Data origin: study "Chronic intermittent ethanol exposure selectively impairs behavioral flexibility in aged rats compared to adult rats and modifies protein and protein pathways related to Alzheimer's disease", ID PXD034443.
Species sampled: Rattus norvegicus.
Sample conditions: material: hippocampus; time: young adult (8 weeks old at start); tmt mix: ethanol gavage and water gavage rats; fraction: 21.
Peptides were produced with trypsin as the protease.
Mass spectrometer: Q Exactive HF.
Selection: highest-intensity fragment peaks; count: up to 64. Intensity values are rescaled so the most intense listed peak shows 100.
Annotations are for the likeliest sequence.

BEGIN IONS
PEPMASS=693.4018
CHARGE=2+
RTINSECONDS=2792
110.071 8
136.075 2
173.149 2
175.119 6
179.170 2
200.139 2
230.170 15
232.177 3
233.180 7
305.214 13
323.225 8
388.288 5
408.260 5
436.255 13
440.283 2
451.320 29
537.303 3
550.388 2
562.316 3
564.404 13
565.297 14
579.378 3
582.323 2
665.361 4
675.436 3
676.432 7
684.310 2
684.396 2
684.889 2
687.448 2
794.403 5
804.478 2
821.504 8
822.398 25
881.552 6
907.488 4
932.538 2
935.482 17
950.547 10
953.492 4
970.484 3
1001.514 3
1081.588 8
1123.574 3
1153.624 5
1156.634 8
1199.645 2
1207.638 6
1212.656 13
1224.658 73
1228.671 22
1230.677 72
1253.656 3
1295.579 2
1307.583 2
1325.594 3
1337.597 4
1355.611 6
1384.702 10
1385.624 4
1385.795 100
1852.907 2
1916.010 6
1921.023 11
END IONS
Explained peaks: y1 451.32; y2 564.40; y5 821.50; y6 950.55; b1 436.26; b2 565.30; b5 822.40; b6 935.48; y5-NH3 804.48; y6-H2O 932.54; a1 408.26; a2 537.30; a5 794.40; a6 907.49; prec-H2O^2+ 684.40; prec-NH3^2+ 684.89; prec 1385.80; cleaved tag 305.21
Suggested sequence: [TMTpro]-MEDAALK[TMTpro]
Reliability: 70%
Measured neutral mass: 1384.789 Da